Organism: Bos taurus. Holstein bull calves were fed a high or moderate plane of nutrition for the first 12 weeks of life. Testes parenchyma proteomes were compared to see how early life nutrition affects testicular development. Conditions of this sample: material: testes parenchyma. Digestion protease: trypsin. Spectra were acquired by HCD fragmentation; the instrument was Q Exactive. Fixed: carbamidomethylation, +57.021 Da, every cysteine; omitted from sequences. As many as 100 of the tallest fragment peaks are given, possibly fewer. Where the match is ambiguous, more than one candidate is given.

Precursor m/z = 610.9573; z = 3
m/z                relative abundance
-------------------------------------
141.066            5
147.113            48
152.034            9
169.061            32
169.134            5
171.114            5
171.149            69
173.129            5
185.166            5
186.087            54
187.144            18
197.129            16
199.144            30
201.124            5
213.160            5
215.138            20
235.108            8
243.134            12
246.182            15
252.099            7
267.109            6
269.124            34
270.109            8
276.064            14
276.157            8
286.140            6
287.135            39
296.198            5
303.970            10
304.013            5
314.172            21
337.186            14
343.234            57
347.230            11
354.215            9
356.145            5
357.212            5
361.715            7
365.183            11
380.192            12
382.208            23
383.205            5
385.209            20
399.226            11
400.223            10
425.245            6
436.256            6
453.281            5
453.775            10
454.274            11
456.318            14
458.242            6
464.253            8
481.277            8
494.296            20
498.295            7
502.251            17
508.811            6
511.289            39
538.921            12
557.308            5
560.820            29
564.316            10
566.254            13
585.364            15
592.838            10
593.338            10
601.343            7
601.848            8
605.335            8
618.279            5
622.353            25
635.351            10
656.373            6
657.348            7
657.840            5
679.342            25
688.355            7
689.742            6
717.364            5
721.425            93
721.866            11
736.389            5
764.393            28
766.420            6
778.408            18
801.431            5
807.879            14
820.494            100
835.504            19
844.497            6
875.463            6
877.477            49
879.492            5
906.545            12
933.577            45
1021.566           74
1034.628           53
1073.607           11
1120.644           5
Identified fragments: 147.113 is y1 | 276.157 is y2 | 502.251 is y4 | 688.355 is y6 | 801.431 is y7 | 657.348 is y11^2 | 721.866 is y12^2 | 778.408 is y13^2 | 276.064 is b2
Match: DCLEFIDHLSVPEEK, 90%
Chemical formula: C80H123N19O28S; Calculated mass: 1829.8506 Da; Error: -0.3 ppm; Backbone bonds with an ion: 8 of 14; Source protein: TBC1 domain family member 23 (TBC1D23, A0AAA9SG84); Location: 150-164; Species: Bos taurus
Another precursor seems to contribute: GQTLVVQFTVK (2+, m/z 610.36): 186.087 is b2 | 246.182 is y2 | 287.135 is b3 | 347.230 is y3 | 400.223 is b4 | 721.425 is y6 | 820.494 is y7 | 933.577 is y8 | 1034.628 is y9 | 1073.607 is b10